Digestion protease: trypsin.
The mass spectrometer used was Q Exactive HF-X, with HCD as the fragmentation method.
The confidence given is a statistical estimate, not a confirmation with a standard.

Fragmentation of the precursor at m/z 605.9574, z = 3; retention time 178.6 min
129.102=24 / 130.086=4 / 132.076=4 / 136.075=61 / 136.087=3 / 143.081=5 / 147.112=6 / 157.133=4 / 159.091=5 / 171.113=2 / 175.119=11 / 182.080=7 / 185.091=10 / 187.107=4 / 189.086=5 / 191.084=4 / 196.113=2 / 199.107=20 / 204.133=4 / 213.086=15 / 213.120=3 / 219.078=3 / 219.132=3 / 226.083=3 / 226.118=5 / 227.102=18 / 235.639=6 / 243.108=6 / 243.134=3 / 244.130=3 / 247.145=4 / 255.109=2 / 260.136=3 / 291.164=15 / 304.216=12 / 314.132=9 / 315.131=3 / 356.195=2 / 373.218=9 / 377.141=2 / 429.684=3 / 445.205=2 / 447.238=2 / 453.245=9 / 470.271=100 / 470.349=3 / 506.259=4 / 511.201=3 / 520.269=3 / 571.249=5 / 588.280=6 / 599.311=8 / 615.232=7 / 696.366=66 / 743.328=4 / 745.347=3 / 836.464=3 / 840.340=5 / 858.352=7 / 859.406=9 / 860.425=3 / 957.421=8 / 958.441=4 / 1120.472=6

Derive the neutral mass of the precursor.
1814.850 Da, from (m/z − 1.00728) × 3.

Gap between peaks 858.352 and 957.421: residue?
Peak-to-peak difference 99.069; matches valine (V), residue mass 99.068.

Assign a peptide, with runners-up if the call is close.
PDTWDKDVYPEPPTR
ID confidence: 99%

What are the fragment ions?
immonium Y	136.075
immonium W	159.091
int(PT-CO)	171.113
y1	175.119
a2	185.091
int(PT)	199.107
b2	213.086
int(PE)	227.102
y4^2	235.639
int(DK)	244.130
b3	314.132
y3-NH3	356.195
y3	373.218
b7^2	429.684
y4-NH3	453.245
y4	470.271
int(KDVY)	506.259
y5	599.311
b5	615.232
y6	696.366
b6	743.328
b7-H2O	840.340
b7	858.352
b8	957.421